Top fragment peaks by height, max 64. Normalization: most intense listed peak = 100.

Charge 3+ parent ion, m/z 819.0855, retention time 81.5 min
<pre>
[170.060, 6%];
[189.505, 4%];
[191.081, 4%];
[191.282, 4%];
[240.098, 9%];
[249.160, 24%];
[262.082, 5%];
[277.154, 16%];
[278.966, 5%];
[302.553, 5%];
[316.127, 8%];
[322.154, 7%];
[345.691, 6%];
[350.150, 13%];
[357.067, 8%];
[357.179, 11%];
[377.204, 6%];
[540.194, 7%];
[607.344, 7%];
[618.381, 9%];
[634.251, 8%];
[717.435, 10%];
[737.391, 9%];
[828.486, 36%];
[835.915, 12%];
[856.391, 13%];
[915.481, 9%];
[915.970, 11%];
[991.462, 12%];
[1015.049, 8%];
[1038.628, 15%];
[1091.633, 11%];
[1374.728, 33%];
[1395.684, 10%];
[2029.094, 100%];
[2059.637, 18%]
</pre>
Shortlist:
- YLYWLQDVGDIDQLDKLTEK - 0.90
Modified residues: none
Precursor error: +1.1 ppm
Bonds covered: 6 of 19
Source protein: Proteasome regulatory particle lid subunit (RPN13, A0A1D8PDB0)
Position in protein: 99-118
Neutral mass: 2454.235 Da
Order not fixed by the main ion series: Y1-L2, Y3-W4, L5-D7, G9-D15, K16-L17, T18-K20
Identified fragments:
m/z 828.486: y7-H2O
m/z 1374.728: y12
m/z 249.160: a2
m/z 277.154: b2
m/z 357.179: internal LQD
m/z 737.391: y13++
m/z 618.381: y5
m/z 915.481: y16++
m/z 377.204: y3

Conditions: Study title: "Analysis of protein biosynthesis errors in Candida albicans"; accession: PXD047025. The specimen is from Candida albicans. Conditions of this sample: strain: T0; genotype: wild type; material: cells; medium: YPD; time: exponential phase (OD 1.0-1.5). The peptides come from proteins digested with trypsin. What were the spectra measured on? Q Exactive.